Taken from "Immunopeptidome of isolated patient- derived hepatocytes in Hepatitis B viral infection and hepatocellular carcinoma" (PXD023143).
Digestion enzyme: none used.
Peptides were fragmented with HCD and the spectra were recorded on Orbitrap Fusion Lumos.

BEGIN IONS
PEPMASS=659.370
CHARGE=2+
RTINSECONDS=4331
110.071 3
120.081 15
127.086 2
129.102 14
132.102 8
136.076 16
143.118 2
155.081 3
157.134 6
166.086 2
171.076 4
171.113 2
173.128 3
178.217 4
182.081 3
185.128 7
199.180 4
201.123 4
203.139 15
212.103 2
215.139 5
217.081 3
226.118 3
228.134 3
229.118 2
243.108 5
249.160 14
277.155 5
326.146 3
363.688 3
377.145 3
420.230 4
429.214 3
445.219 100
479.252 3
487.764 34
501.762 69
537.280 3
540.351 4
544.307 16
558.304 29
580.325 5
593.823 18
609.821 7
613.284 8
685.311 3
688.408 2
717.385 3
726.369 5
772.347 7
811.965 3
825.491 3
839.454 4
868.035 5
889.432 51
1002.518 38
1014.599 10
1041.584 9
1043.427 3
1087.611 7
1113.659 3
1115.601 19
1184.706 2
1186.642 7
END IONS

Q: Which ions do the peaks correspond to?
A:
mz,ion
110.071,immonium H
120.081,immonium F
132.102,y1
136.076,immonium Y
185.128,y2-H2O
201.123,DI-CO internal
203.139,y2
229.118,DI internal
249.160,a2
277.155,b2
445.219,b7 2+
501.762,b8 2+
558.304,b9 2+
580.325,b4
593.823,b10 2+
717.385,b5
889.432,b7
1002.518,b8
1041.584,y9
1087.611,a9
1115.601,b9
1186.642,b10

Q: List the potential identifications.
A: YLFRHGDILAL
Assignment confidence: almost certain

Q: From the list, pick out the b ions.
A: b2, b4, b5, b7, b8, b9 and b10.

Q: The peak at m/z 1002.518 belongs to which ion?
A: m/z 1002.518: b8, the first 8 residues (YLFRHGDI), charge 1+.

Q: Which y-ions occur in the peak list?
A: y1, y2 and y9.

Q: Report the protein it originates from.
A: 7-alpha-hydroxycholest-4-en-3-one 12-alpha-hydroxylase (CYP8B1, Q9UNU6), residues 374 to 384.